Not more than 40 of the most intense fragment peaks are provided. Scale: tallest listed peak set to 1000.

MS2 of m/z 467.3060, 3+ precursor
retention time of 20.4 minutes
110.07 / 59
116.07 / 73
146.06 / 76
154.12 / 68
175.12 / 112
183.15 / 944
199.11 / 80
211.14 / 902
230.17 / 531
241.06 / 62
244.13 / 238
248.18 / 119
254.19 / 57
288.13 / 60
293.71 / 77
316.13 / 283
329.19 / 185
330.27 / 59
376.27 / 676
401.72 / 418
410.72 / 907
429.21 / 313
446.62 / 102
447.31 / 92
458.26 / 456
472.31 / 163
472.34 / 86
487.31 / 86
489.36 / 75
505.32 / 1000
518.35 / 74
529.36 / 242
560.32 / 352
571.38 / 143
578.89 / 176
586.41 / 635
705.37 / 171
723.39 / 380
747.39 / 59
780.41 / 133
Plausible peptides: {"SGVVNK(tmt)PLK(tmt)": 0.99}
Modified residues: a TMT 6/10/11-plex tag on K6 and a TMT 6/10/11-plex tag on K9
Elemental formula: C58[13C]8H116N14[15N]2O16
Calculated mass: 1398.8964 Da
Cleavages seen: 6 of 8
Stretches of unproven order: S1-V3
Annotated peaks:
110.07 / 59 = unassigned
116.07 / 73 = unassigned
146.06 / 76 = unassigned
154.12 / 68 = unassigned
175.12 / 112 = unassigned
183.15 / 944 = unassigned
199.11 / 80 = unassigned
211.14 / 902 = unassigned
230.17 / 531 = whole tag
241.06 / 62 = unassigned
244.13 / 238 = b3
248.18 / 119 = unassigned
254.19 / 57 = unassigned
288.13 / 60 = unassigned
293.71 / 77 = y3++
316.13 / 283 = unassigned
329.19 / 185 = unassigned
330.27 / 59 = unassigned
376.27 / 676 = y1
401.72 / 418 = unassigned
410.72 / 907 = unassigned
429.21 / 313 = unassigned
446.62 / 102 = unassigned
447.31 / 92 = unassigned
458.26 / 456 = unassigned
472.31 / 163 = unassigned
472.34 / 86 = y4++
487.31 / 86 = unassigned
489.36 / 75 = y2
505.32 / 1000 = unassigned
518.35 / 74 = unassigned
529.36 / 242 = y5++
560.32 / 352 = unassigned
571.38 / 143 = internal VNK(tmt)
578.89 / 176 = y6++
586.41 / 635 = y3
705.37 / 171 = unassigned
723.39 / 380 = unassigned
747.39 / 59 = unassigned
780.41 / 133 = unassigned

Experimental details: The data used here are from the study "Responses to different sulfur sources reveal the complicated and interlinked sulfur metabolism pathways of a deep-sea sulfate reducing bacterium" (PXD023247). Sampled organism(s): Oceanidesulfovibrio marinus. Experimental condition: run type: fraction series; strain: CS1; material: cells. The protease used was trypsin. Acquisition: HCD on Q Exactive Plus.